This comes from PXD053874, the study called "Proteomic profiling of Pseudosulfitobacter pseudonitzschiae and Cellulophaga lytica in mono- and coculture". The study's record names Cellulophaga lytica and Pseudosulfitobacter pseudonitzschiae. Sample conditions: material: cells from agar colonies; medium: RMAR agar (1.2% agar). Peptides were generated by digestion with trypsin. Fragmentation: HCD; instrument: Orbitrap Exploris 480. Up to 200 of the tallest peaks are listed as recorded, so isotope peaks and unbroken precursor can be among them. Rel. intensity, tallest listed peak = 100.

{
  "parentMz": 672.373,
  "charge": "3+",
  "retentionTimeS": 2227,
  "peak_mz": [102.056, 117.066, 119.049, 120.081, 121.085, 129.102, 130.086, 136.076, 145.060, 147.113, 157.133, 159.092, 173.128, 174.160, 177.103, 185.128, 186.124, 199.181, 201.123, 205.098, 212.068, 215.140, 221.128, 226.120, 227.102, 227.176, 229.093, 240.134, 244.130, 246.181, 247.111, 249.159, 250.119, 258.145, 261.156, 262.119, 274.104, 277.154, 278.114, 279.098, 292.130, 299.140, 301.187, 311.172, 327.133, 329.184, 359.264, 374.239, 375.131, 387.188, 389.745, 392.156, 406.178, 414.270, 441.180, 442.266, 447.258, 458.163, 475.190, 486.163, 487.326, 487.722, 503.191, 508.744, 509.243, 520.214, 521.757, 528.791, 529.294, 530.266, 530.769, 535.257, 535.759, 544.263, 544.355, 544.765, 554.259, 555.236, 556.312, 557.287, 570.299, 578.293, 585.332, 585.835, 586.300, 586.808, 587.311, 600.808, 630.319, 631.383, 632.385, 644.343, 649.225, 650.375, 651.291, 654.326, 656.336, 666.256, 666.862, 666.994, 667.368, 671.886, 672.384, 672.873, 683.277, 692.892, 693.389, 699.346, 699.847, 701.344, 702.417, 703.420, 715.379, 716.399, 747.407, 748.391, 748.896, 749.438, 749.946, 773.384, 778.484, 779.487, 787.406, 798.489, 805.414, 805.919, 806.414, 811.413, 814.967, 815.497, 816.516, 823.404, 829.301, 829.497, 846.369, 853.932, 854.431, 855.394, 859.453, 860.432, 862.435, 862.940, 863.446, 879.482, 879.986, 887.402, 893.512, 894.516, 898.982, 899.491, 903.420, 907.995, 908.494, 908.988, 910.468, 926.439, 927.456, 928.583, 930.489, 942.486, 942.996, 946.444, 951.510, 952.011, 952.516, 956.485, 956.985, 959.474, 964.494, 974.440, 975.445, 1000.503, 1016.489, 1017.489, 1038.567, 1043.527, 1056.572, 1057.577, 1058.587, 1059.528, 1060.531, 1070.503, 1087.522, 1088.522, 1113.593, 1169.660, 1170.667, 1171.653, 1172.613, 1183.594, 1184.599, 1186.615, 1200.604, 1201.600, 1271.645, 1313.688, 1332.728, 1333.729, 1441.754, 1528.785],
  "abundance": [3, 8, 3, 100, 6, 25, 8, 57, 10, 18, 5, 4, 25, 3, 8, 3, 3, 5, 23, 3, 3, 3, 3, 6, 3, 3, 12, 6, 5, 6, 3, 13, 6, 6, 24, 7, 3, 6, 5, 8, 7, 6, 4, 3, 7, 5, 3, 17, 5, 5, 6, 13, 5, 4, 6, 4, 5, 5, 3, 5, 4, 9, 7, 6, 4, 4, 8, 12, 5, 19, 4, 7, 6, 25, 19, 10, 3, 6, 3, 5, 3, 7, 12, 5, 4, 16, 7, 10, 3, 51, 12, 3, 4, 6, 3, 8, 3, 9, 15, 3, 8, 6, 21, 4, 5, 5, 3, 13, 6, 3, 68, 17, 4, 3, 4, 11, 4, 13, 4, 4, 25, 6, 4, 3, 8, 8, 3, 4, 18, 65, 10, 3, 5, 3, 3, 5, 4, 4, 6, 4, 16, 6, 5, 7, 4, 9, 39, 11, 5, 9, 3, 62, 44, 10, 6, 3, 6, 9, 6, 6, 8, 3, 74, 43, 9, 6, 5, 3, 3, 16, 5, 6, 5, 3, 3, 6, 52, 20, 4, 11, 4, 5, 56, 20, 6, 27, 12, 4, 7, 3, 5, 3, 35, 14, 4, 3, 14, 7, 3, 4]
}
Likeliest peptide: LSGEMLRDNALLASGLLNK, probability 99%
Chemical formula: C86H151N25O28S | Bonds covered: 16 of 18 | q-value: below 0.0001 | Source protein: Cytochrome c domain-containing protein (Celly_0453, F0R9G6) | Residues: 885-903 | Protein's organism: Cellulophaga lytica | Order taken from the database: D8-N9, S14-G15
Assigned peaks: immonium E at 102.056, y1-H2O at 129.102, y1-NH3 at 130.086, y1 at 147.113, internal-AL-CO at 157.133, a2 at 173.128, internal-AL at 185.128, internal-LL-CO at 199.181, b2 at 201.123, internal-LL at 227.176, b3-H2O at 240.134, y2-NH3 at 244.130, b3 at 258.145, y2 at 261.156, internal-SGE at 274.104, internal-LASG at 329.184, y3 at 374.239, b4 at 387.188, y4 at 487.326, b9++ at 508.744, b9++ isotope at 509.243, b10-H2O++ at 535.257, b10-H2O++ isotope at 535.759, b10++ at 544.263, b10++ isotope at 544.765, b11++ at 600.808, y6 at 631.383, y6 isotope at 632.385, y13++ at 692.892, y13++ isotope at 693.389, y7 at 702.417, y7 isotope at 703.420, y14++ at 749.438, y14++ isotope at 749.946, b7 at 787.406, y15++ at 814.967, y8 at 815.497, y16++ at 879.482, y16++ isotope at 879.986, y17-H2O++ at 898.982, y17-NH3++ at 899.491, y17++ at 907.995, y17++ isotope at 908.494, y17++ 2nd isotope at 908.988, y9 at 928.583, y18++ at 951.510, y18++ isotope at 952.011, y18++ 2nd isotope at 952.516, b9 at 1016.489, b9 isotope at 1017.489, a10 at 1059.528, a10 isotope at 1060.531, b10-NH3 at 1070.503, b10 at 1087.522, b10 isotope at 1088.522, a11 at 1172.613, b11 at 1200.604, b11 isotope at 1201.600, b12 at 1313.688, b15 at 1528.785
Likely co-fragmented peptide: SGFNNYYLYDFSGKLVK (3+), giving b2 at 145.060, y2 at 246.181, b3 at 292.130, y3 at 359.264, b5 at 520.214, b6 at 683.277, y7 at 778.484, y8 at 893.512, y9 at 1056.572, y10 at 1169.660, y11 at 1332.728